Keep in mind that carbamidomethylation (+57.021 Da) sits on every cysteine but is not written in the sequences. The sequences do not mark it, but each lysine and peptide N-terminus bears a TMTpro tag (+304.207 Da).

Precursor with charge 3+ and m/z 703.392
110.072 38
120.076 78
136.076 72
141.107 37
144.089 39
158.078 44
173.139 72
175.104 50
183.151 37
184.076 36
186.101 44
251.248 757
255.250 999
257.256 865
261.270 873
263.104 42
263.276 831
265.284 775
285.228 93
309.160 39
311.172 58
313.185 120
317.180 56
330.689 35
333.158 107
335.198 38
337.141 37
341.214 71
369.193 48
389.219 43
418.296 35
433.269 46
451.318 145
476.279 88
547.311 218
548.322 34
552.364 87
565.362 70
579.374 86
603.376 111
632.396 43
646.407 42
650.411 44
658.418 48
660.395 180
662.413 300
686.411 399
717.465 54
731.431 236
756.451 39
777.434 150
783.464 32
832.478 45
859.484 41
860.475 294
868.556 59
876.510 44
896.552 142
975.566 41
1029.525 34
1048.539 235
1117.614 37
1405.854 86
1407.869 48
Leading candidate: QNLAEMGLAVDPNK (confident, 99%)
Elemental formula: C79[13C]14H156N20[15N]4O28S
Calculated monoisotopic mass: 2107.1593 Da
Intensity explained: 22%
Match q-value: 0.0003
Observed mass: 2107.154 Da
Residues whose order the peaks leave open: M6-G7, L8-A9
Peak annotations: y1 451.318; y2 565.362; y3 662.413; y4 777.434; y4++ 389.219; y5 876.510; b1 433.269; b2 547.311; b3 660.395; b4 731.431; b5 860.475; b7 1048.539; y5-NH3 859.484; a3 632.396; a5 832.478; internal-GLAV 341.214
Probably mixed in: NGPLPIPSEGSGFTK, 3+, precursor 703.73. Ions: b2 476.279; y2 552.364; b4 686.411; y4 756.451; b5 783.464; b6 896.552

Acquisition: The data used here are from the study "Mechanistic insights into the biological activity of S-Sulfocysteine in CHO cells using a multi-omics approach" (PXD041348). The biological source of the sample is Cricetulus griseus. Cell pellets lysed in RIPA, reduced/alkylated, on-bead trypsin digestion (KingFisher), TMTpro 16plex labeling, mixed, high-pH reversed-phase fractionation; nanoLC on Aurora C18 column with timsTOF Pro in DDA-PASEF positive mode. Conditions of this sample: run type: fraction series; strain: CHO-K1 GS; material: cells; extract: tryptic peptides, high pH reversed-phase fraction; fraction: fraction 3. Digested with trypsin. Measurements were performed with timsTOF Pro as the instrument.